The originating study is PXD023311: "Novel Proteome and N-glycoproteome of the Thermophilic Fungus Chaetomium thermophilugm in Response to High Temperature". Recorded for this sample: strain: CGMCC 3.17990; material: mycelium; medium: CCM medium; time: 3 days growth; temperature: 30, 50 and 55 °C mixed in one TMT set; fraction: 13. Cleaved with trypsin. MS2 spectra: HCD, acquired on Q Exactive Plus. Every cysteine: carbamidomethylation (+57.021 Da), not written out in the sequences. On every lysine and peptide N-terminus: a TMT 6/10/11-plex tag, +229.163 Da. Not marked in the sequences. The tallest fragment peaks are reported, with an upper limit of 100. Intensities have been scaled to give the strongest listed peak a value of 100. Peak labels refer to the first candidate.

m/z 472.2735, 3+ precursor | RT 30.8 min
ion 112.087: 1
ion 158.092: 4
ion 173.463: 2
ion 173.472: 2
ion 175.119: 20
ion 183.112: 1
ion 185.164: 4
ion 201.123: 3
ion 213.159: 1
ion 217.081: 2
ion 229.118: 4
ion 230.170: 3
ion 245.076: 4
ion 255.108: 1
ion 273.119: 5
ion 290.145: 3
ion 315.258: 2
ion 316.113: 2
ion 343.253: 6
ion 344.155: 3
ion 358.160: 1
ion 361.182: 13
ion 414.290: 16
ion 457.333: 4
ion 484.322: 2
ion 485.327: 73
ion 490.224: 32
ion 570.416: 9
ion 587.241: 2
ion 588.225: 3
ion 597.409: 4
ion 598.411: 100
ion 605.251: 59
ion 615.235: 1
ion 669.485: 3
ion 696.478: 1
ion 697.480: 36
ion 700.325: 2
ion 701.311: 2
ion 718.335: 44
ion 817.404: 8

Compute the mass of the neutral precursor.
(m/z − 1.00728) × 3 = 1413.799 Da.

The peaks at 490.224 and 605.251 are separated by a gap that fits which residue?
The separation is 115.027, consistent with aspartate (D) at residue mass 115.027.

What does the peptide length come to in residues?
Residues: 11.

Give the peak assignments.
175.119 is y(1)+ | 290.145 is y(2)+ | 361.182 is y(3)+ | 490.224 is y(4)+ | 605.251 is y(5)+ | 718.335 is y(6)+ | 817.404 is y(7)+ | 343.253 is b(1)+ | 414.290 is b(2)+ | 485.327 is b(3)+ | 598.411 is b(4)+ | 697.480 is b(5)+ | 158.092 is y(1)-NH3+ | 273.119 is y(2)-NH3+ | 344.155 is y(3)-NH3+ | 587.241 is y(5)-H2O+ | 588.225 is y(5)-NH3+ | 700.325 is y(6)-H2O+ | 701.311 is y(6)-NH3+ | 315.258 is a(1)+ | 457.333 is a(3)+ | 570.416 is a(4)+ | 669.485 is a(5)+ | 185.164 is int. LV-CO | 201.123 is int. LD-CO | 213.159 is int. LV | 217.081 is int. DE-CO | 229.118 is int. LD | 245.076 is int. DE | 316.113 is int. DEA | 358.160 is int. LDE | 112.087 is immonium R-NH3 | 230.170 is cleaved tag

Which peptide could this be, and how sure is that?
LAALVLDEADR
ID confidence: 0.99

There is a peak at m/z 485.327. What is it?
For m/z 485.327, the assignment is b(3)+: the first 3 residues (LAA), charge 1+.